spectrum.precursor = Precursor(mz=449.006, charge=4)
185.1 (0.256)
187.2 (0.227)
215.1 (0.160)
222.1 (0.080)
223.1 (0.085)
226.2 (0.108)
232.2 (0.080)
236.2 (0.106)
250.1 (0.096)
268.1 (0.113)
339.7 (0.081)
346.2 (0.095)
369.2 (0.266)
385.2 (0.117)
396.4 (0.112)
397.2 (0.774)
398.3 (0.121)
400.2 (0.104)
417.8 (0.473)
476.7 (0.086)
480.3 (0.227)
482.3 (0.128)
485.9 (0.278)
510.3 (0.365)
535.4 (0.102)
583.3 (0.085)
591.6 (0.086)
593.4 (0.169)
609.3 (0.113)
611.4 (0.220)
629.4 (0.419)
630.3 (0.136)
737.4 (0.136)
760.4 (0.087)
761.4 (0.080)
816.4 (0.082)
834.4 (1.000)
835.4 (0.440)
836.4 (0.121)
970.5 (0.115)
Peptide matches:
1. R[+10.0083]TEITIVK[+8.0142]PQESAHR[+10.0083], 99%
PTMs: a heavy SILAC label on R1, a heavy SILAC label on K8 and a heavy SILAC label on R15 | Calculated mass: 1791.9950 Da | Bonds covered: 11 of 14 | Organism: Homo sapiens | Measured neutral mass: 1791.995 Da
Peak assignments: [(185.1, "y1"), (250.1, "b2-18"), (268.1, "b2"), (369.2, "a3 or y6(2+)"), (397.2, "b3"), (398.3, "b3 13C"), (417.8, "y7(2+)"), (476.7, "y8-18(2+)"), (480.3, "y4"), (482.3, "a4"), (485.9, "y8(2+)"), (510.3, "b4"), (535.4, "y9(2+)"), (609.3, "y5"), (611.4, "b5"), (737.4, "y6"), (816.4, "y7-18"), (834.4, "y7"), (835.4, "y7 13C"), (970.5, "y8")]

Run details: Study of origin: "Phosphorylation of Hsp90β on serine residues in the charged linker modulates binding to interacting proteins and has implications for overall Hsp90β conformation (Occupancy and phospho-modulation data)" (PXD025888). Material from Homo sapiens was analysed. Recorded on Orbitrap Fusion. Expect fragment mass errors of up to 0.5 m/z.